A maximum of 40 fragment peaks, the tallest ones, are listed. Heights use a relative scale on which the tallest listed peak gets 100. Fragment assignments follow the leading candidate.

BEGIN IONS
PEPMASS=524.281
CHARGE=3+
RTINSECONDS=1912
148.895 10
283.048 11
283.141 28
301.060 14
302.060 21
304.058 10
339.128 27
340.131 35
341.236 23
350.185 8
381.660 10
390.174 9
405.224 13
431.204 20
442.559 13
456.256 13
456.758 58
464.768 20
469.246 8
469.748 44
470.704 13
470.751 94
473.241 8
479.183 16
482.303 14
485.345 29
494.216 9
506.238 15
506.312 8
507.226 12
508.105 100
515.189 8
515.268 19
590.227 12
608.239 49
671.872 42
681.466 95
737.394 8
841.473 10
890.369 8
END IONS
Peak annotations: 485.345 [y4]; 681.466 [y6]; 341.236 [y6²⁺]; 482.303 [y9²⁺]; 671.872 [y12²⁺]; 737.394 [y13²⁺]; 608.239 [b5]; 890.369 [b8]; 590.227 [b5-H2O]; 283.141 [int PGQ]
Peptide matches:
- PMDYTPGQPVPLKK (good, 90%)
PTMs: none
Theoretical neutral mass: 1569.8225 Da
Explained intensity: 32%
Cleavages seen: 5 of 13
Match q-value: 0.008

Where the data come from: The sample: organism: Acanthamoeba castellanii; extract: acid-extracted histones. Cleaved with trypsin. How were the spectra acquired? On Orbitrap Fusion Lumos, using CID.